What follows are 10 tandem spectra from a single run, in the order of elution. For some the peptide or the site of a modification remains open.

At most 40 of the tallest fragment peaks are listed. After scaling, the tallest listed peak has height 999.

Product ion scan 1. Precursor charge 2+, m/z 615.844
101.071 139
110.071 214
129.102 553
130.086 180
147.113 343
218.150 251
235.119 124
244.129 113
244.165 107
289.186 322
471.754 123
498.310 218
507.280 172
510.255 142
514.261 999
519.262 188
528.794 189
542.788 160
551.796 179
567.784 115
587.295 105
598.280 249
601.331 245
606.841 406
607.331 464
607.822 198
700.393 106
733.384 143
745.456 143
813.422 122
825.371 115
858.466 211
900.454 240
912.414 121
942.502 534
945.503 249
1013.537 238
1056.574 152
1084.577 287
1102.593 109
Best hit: LRLDKNSDAAK (strong)
Modified residues: none; Share of listed intensity explained: 50%; Organism: Akkermansia muciniphila; Order not fixed by the main ion series: L1-D4, K5-D8
Annotation: y(1)-H2O at 129.102; b(8) at 942.502; p-NH3 2+ at 607.331; p-H2O 2+ at 606.841; y(1) at 147.113; y(3) at 289.186; b(10) at 1084.577; y(2) at 218.150; b(9) at 1013.537; b(4) at 498.310; y(1)-NH3 at 130.086; b(9) 2+ at 507.280; b(10) 2+ at 542.788; a(10) at 1056.574; y(7) at 733.384; b(8) 2+ at 471.754; internal DK at 244.129

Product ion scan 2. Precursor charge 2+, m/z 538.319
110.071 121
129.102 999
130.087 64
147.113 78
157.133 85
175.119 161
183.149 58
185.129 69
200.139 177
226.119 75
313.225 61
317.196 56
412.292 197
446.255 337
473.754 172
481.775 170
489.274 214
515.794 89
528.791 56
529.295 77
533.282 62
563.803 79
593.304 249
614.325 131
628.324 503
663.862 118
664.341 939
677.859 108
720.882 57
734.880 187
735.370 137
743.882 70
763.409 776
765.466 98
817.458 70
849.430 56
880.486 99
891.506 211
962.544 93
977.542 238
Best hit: IAKVAFEAAR (very strong)
Modified residues: none; Share of listed intensity explained: 47%; Organism: Akkermansia muciniphila; Order not fixed by the main ion series: F6-E7
Annotation: y(6) at 664.341; y(7) at 763.409; y(8) 2+ at 446.255; y(5) at 593.304; y(8) at 891.506; b(4) at 412.292; internal AK at 200.139; y(9) 2+ at 481.775; y(1) at 175.119; y(9) at 962.544; a(2) at 157.133; b(2) at 185.129; b(3) at 313.225; y(3) at 317.196

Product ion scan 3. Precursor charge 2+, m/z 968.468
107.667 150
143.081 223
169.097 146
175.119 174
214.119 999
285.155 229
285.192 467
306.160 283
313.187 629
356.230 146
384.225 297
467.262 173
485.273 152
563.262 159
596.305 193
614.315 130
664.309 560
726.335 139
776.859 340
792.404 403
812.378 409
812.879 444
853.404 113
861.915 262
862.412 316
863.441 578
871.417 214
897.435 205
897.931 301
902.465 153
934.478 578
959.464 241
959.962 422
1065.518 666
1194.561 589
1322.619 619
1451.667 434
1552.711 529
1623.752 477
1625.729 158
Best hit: AAAVATEQEMAAKTQEMR (very strong)
Modified residues: none; Share of listed intensity explained: 94%; Organism: Akkermansia muciniphila; Order not fixed by the main ion series: Q15-E16
Annotation: b(3) at 214.119; y(9) at 1065.518; b(4) at 313.187; y(11) at 1322.619; y(10) at 1194.561; y(8) at 934.478; y(7) at 863.441; y(5) at 664.309; y(13) at 1552.711; y(14) at 1623.752; a(4) at 285.192; y(14) 2+ iso1 at 812.879; y(12) at 1451.667; p-NH3 2+ at 959.962; y(14) 2+ at 812.378; y(6) at 792.404; y(13) 2+ at 776.859; y(15) 2+ iso1 at 862.412; y(16) 2+ iso1 at 897.931; b(5) at 384.225; y(2) at 306.160; y(15) 2+ at 861.915; p-H2O 2+ at 959.464; b(2) at 143.081; b(9) at 871.417; y(16) 2+ at 897.435; b(7)-H2O at 596.305; y(1) at 175.119; b(6)-H2O at 467.262; y(4) at 563.262; b(6) at 485.273; a(5) at 356.230; y(12) 2+ at 726.335; b(7) at 614.315; b(9)-H2O at 853.404

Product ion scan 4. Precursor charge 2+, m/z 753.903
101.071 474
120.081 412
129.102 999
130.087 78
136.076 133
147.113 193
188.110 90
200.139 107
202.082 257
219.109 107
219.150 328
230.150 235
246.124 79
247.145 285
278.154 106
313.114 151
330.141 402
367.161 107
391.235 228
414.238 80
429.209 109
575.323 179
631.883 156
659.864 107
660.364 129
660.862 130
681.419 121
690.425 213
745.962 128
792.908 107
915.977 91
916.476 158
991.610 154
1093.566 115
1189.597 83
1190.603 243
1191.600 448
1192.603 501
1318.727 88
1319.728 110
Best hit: DAKVDAAAGAFVPFK (strong)
Modified residues: none; Share of listed intensity explained: 27%; Organism: Akkermansia muciniphila; Order not fixed by the main ion series: D1-A2, K3-V4, D5-V12, P13-F14
Annotation: y(1)-H2O at 129.102; immonium F at 120.081; y(3) at 391.235; y(1) at 147.113; y(13) 2+ at 660.862; y(11) at 1093.566; b(4) at 414.238; y(1)-NH3 at 130.087
Probable co-eluting peptide: SNQVFVYTKPGMDITPTVMK, 3+, precursor 752.72. Ions: b(2) at 202.082; y(2) at 278.154; b(3) at 330.141; b(4) at 429.209; y(5) at 575.323; y(11) at 1189.597

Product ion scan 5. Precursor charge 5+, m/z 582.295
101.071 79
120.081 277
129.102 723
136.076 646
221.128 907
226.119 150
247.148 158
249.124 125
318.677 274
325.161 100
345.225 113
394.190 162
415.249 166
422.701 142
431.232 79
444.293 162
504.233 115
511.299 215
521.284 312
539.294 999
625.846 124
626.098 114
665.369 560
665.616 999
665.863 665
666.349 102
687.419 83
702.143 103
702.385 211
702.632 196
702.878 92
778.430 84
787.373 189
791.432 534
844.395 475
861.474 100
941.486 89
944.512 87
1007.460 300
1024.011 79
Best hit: EGRPVPPQYAGLKFFNVYGPNEYHK (strong)
Modified residues: none; Share of listed intensity explained: 47%; Organism: Akkermansia muciniphila; Order not fixed by the main ion series: E1-V5, P7-Q8, Y9-V17, P20-K25
Annotation: b(5) at 539.294; y(1)-H2O at 129.102; immonium Y at 136.076; y(7) at 844.395; b(5)-H2O at 521.284; y(8) at 1007.460; immonium F at 120.081; b(6) 2+ at 318.677; a(5) at 511.299; y(6) at 787.373; y(6) 2+ at 394.190; y(7) 2+ at 422.701; y(8) 2+ at 504.233; b(3)-H2O at 325.161; b(8) 2+ at 431.232; immonium Q at 101.071; y(17) 2+ at 1024.011
Probable co-eluting peptide: TFSAKPQEVERKWYVIDAADKVLGR, 5+, precursor 582.12. Ions: b(2) at 249.124; y(3) at 345.225; y(4) at 444.293; y(6) at 687.419; y(9) at 944.512

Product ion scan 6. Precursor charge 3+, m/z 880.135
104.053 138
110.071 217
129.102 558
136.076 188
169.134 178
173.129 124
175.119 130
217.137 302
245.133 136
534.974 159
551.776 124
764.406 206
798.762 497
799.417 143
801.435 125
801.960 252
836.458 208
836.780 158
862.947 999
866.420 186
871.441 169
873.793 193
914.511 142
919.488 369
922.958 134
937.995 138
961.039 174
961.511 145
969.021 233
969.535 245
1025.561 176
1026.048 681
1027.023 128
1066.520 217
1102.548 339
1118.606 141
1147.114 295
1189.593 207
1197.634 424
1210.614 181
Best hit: MLTGGKNVIPHAVRDVADAAAAFSAR (strong)
Modified residues: none; Share of listed intensity explained: 55%; Organism: Akkermansia muciniphila; Order not fixed by the main ion series: M1-L2, G5-K6, P10-D18, A19-A25
Annotation: y(17) 2+ at 862.947; y(20) 2+ at 1026.048; y(24) 3+ at 798.762; y(24) 2+ at 1197.634; y(18) 2+ at 919.488; a(2) at 217.137; y(23) 2+ at 1147.114; y(19) 2+ at 969.021; immonium H at 110.071; b(16)-NH3 2+ at 836.458; y(8) at 764.406; b(9) at 914.511; y(22) 2+ at 1118.606; immonium M at 104.053; b(18) 2+ at 937.995; b(2) at 245.133; y(1) at 175.119; b(8) at 801.435

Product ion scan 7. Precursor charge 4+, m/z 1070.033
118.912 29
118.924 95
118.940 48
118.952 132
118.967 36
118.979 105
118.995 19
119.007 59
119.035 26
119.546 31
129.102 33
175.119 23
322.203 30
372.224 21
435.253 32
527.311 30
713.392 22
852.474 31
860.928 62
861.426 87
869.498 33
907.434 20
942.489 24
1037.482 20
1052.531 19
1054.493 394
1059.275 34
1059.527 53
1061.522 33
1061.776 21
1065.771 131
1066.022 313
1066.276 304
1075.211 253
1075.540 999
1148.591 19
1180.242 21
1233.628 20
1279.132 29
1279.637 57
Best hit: QRVENNPTDPQTRFELGQALFDCGNYTEAIPELQRAR (weak)
Annotation: y(19)-NH3 2+ at 1075.540; b(9) at 1054.493; p-NH3 4+ iso1 at 1066.022; p-NH3 4+ iso2 at 1066.276; y(28) 3+ at 1075.211; p-NH3 4+ at 1065.771; y(15) 2+ iso1 at 861.426; y(15) 2+ at 860.928; b(22) 2+ iso1 at 1279.637; y(7) at 869.498; y(7) 2+ at 435.253; y(7)-NH3 at 852.474; y(5) 2+ at 322.203; y(9) 2+ at 527.311; b(22) 2+ at 1279.132; y(1) at 175.119; b(9)-NH3 at 1037.482

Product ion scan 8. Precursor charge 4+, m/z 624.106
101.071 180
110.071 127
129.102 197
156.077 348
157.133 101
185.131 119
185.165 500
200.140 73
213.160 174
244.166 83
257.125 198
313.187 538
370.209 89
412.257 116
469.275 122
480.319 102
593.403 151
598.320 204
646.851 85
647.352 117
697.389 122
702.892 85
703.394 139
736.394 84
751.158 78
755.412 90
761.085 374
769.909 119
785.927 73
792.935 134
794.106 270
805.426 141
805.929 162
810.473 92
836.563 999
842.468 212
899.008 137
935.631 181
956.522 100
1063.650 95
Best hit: IVETRPLSKLKCWELVEVLTH (strong)
Modified residues: none; Share of listed intensity explained: 41%; Organism: Akkermansia muciniphila; Order not fixed by the main ion series: E3-E14
Annotation: a(2) at 185.165; y(19) 3+ at 761.085; y(1) at 156.077; y(20) 3+ at 794.106; b(14) 2+ at 842.468; y(5) at 598.320; y(2) at 257.125; b(2) at 213.160; b(15) 2+ at 899.008; immonium H at 110.071; y(6) at 697.389; y(4) at 469.275; y(7) at 810.473; y(3) at 370.209

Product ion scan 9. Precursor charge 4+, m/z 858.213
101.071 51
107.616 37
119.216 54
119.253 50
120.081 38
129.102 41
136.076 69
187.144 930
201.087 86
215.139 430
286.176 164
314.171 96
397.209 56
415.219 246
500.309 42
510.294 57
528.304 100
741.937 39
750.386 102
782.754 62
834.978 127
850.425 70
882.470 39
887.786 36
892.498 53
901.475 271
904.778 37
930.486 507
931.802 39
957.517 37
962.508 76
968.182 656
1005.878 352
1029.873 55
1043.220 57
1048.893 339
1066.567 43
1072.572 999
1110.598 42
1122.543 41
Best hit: TLAEILSGAIDRNYEDSVVFGREGLVGPRPAK (strong)
Modified residues: none; Share of listed intensity explained: 88%; Organism: Akkermansia muciniphila; Order not fixed by the main ion series: T1-L2, A9-D11, R12-E15, S17-V18, V19-K32
Annotation: y(30) 3+ at 1072.572; a(2) at 187.144; y(27) 3+ at 968.182; y(26) 3+ at 930.486; b(2) at 215.139; y(28) 3+ at 1005.878; y(29) 3+ at 1048.893; y(25) 3+ at 901.475; b(4) at 415.219; b(3) at 286.176; y(16) 2+ at 834.978; b(5) at 528.304; internal LAE at 314.171; internal AE at 201.087; immonium Y at 136.076; y(21) 3+ at 782.754; b(5)-H2O at 510.294; b(4)-H2O at 397.209; y(17) 2+ at 892.498; b(11)-H2O at 1066.567; a(5) at 500.309; y(1)-H2O at 129.102; y(14) 2+ at 741.937; y(24) 3+ at 882.470; immonium F at 120.081

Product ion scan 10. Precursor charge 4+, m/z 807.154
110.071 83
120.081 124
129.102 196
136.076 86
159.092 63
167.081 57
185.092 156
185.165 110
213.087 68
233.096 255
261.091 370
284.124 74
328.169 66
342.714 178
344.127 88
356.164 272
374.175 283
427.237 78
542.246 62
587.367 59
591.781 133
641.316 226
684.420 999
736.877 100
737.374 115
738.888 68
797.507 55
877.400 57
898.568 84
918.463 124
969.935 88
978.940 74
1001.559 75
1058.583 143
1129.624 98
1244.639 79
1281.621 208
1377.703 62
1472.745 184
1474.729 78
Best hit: EMLVPDAYEGHGQKVVPMDAGCTIPWRLI (strong)
Modified residues: none; Share of listed intensity explained: 75%; Organism: Akkermansia muciniphila; Order not fixed by the main ion series: E1-M2, P5-V16, P17-M18, W26-I29
Annotation: y(5) at 684.420; b(2) at 261.091; b(3) at 374.175; b(3)-H2O at 356.164; a(2) at 233.096; y(13) at 1472.745; y(5) 2+ at 342.714; internal PD-CO at 185.092; y(9) at 1058.583; y(25) 3+ at 918.463; y(13) 2+ iso1 at 737.374; y(13) 2+ at 736.877; y(10) at 1129.624; internal PMD at 344.127; immonium Y at 136.076; y(7) at 898.568; immonium H at 110.071; y(11) at 1244.639; internal VVPM at 427.237; y(27)-NH3 2+ at 1474.729; y(8) at 1001.559; internal PDA at 284.124; internal PD at 213.087; internal VPM at 328.169; immonium W at 159.092; y(4) at 587.367; y(6) at 797.507

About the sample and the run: The sample analysed here came from Akkermansia muciniphila ATCC BAA-835. enzyme=trypsin. Acquisition details: instrument Orbitrap Exploris 480, fragmentation HCD.